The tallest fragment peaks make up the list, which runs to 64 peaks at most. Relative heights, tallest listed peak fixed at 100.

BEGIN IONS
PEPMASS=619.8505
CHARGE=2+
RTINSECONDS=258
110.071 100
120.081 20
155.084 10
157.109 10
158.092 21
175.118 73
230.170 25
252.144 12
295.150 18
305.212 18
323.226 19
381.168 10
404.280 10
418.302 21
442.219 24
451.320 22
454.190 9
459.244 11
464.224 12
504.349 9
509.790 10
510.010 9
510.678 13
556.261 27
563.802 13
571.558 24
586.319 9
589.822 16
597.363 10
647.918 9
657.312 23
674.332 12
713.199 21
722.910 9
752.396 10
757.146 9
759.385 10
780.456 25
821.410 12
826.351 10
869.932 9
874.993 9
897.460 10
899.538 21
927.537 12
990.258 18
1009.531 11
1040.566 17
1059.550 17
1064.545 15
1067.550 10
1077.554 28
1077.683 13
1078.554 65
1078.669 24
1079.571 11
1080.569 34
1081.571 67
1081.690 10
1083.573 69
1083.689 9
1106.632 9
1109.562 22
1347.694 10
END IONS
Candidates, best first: {"(tmtpro)-LFTNFHR": "60%", "(tmtpro)-IFTNFHR": "40%"}
Measured neutral mass: 1237.686 Da
Peak labels for the first candidate: imm(H) = 110.071; imm(F) = 120.081; y1-18 = 157.109; y1-17 = 158.092; y1 = 175.118; y2-17 = 295.150; whole tag = 305.212; b1 = 418.302; y3-17 = 442.219; y3 = 459.244; y4-17 = 556.261; y5-17 = 657.312; y5 = 674.332; b4 = 780.456; y6 = 821.410; b5 = 927.537

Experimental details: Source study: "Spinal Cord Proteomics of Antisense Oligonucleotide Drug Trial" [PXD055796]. organism=Homo sapiens. Recorded for this sample: run type: fraction series; material: spinal cord tissue; extract: high-pH reversed-phase peptide fraction; fraction: 24. Proteins were cut into peptides with trypsin. The spectra come from Orbitrap Astral, and fragmentation was by HCD.